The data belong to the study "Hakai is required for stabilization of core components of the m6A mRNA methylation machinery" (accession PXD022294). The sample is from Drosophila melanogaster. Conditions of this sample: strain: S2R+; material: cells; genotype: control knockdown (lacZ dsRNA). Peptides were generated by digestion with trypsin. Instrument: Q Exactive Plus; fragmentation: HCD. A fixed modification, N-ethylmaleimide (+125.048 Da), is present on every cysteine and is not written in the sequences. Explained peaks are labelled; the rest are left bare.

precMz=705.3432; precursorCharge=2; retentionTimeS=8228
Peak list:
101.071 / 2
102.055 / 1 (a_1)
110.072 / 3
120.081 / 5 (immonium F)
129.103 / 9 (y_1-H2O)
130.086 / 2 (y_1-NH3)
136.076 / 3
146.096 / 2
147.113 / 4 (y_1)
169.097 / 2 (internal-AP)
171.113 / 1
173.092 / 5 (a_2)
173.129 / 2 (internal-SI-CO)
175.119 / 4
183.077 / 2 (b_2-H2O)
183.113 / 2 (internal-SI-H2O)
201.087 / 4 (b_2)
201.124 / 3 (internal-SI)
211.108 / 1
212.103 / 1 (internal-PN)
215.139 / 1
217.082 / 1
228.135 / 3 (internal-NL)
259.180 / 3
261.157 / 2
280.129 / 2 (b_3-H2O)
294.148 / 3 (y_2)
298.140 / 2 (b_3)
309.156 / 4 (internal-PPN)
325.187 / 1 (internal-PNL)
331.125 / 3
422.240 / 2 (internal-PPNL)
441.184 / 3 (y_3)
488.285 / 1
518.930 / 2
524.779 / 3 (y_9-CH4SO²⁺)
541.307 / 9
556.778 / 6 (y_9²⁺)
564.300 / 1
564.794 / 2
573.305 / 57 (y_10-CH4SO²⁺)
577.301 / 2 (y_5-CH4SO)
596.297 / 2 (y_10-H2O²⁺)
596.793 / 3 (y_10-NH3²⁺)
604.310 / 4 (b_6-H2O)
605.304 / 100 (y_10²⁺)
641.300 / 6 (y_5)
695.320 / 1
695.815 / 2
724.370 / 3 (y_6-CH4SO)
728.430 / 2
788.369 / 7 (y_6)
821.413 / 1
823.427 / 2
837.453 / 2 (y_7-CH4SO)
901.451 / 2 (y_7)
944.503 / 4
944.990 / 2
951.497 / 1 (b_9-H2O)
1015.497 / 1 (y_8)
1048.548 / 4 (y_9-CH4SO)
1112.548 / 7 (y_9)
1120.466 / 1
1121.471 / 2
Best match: EAPPNLFSIM(+15.99)M(+15.99)K - 99%
Modifications: oxidation on M10 and oxidation on M11
Elemental formula: C62H100N14O19S2
Theoretical neutral mass: 1408.6731 Da
Precursor error: -0.9 ppm
Bonds covered: 9 of 11
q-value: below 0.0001
Protein's organism: Drosophila melanogaster
Observed mass: 1408.672 Da
Residues whose order the peaks leave open: E1-A2, S8-I9